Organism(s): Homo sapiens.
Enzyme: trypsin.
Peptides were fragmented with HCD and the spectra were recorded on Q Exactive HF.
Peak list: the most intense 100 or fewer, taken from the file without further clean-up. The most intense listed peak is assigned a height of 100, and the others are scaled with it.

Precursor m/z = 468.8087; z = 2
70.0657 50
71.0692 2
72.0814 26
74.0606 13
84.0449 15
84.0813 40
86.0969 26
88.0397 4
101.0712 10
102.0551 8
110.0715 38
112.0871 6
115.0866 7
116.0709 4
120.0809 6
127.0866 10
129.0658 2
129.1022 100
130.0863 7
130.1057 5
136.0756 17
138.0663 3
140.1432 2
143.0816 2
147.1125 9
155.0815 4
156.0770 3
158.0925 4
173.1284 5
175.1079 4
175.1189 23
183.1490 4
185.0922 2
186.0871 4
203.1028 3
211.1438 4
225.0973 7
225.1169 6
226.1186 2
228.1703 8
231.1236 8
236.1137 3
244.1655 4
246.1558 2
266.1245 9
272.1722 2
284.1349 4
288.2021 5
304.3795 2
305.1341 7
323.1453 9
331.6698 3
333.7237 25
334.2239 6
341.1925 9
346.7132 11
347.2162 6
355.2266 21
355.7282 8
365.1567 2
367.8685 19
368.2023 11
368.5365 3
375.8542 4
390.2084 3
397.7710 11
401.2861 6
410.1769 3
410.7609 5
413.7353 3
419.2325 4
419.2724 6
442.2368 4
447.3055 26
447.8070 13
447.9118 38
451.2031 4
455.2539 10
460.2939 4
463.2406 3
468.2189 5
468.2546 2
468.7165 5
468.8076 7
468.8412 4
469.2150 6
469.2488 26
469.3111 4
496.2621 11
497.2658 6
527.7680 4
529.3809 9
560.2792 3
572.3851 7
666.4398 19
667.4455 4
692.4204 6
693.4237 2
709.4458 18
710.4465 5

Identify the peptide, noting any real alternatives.
#1 VKHK(+43.01)LLR (good)

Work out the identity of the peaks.
y1 +R (175.12), y2 +L (288.20), y3 +L (401.29), y4 +K(+43.01) (572.39), y5 +H (709.45), y5++ (355.23), y6++ +K (419.27), b2 +VK (228.17), y1-NH3 (158.09), y5-NH3 (692.42), y5-NH3++ (346.71), y6-NH3++ (410.76), b2-NH3 (211.14), prec-NH3++ (460.29), prec++ (468.81), immonium V (72.08), immonium K-NH3 (84.08), immonium L/I (86.10), immonium H (110.07), immonium R-NH3 (112.09), y5-NH3++ isotope (347.22), y5++ isotope (355.73), y5-NH3 isotope (693.42), y5 isotope (710.45)

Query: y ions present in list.
y1, y2, y3, y4, y5 and y6.